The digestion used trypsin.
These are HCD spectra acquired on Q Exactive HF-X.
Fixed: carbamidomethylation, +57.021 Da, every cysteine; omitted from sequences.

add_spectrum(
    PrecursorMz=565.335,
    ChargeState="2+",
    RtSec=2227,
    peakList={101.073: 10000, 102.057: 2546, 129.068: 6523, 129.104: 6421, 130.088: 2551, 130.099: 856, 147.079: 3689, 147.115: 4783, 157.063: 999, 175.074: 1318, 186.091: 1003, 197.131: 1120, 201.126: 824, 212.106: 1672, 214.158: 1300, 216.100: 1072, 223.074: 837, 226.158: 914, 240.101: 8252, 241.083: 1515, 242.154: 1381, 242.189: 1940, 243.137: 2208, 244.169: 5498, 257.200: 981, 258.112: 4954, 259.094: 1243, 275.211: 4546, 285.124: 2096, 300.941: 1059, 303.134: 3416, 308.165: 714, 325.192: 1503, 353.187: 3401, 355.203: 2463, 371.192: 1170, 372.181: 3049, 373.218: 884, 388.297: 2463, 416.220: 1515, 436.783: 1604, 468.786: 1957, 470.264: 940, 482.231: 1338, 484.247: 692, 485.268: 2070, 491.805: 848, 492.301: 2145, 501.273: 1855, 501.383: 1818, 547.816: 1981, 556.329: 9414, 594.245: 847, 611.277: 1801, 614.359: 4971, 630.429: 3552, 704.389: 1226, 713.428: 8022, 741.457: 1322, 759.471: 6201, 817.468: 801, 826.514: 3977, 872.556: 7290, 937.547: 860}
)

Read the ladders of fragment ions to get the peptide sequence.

The precursor sits at m/z 565.335 with charge 2+, so the neutral mass is 1128.655 Da.

y-ion series, C-terminus onward, starting at 19.018 (water plus a proton):
y1 147.115: +128.097 = K
y2 275.211: +128.096 = K
y3 388.297: +113.086 = L/I
y4 501.383: +113.086 = L/I
y5 630.429: +129.046 = E
y6 759.471: +129.042 = E
y7 872.556: +113.085 = L/I
Delta mass, final y ion to intact peptide (MH+): 257.11 = a gap that fits A + W, or E + Q (order open)

These steps get as far as <257.11>LEELLKK, leaving the gaps open. L = Leu or Ile.

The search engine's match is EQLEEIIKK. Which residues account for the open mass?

EQ accounts for the 257.11 gap (calc. 257.101).
Whole peptide: calculated 1128.639 Da, measured 1128.655.

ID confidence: 99%
Fragment matches: 101.07 -> Q immonium | 102.06 -> a1 | 129.10 -> y1-H2O | 130.09 -> y1-NH3 | 147.12 -> y1 | 214.16 -> int QL-CO | 240.10 -> b2-H2O | 241.08 -> b2-NH3 | 242.15 -> int QL | 242.19 -> int IK | 243.14 -> int LE | 257.20 -> y2-H2O | 258.11 -> b2 | 259.09 -> int EE | 275.21 -> y2 | 353.19 -> b3-H2O | 372.18 -> int LEE | 388.30 -> y3 | 436.78 -> y7++ | 482.23 -> b4-H2O | 485.27 -> int LEEI | 491.81 -> y8-H2O++ | 492.30 -> y8-NH3++ | 501.38 -> y4 | 556.33 -> precursor-H2O++ | 611.28 -> b5-H2O | 630.43 -> y5 | 741.46 -> y6-H2O | 759.47 -> y6 | 872.56 -> y7
Another precursor seems to contribute: SSQIVLQEPK/2 at m/z 564.82, with 175.07 -> b2 | 244.17 -> y2 | 303.13 -> b3 | 416.22 -> b4 | 501.27 -> y4 | 614.36 -> y5 | 713.43 -> y6 | 826.51 -> y7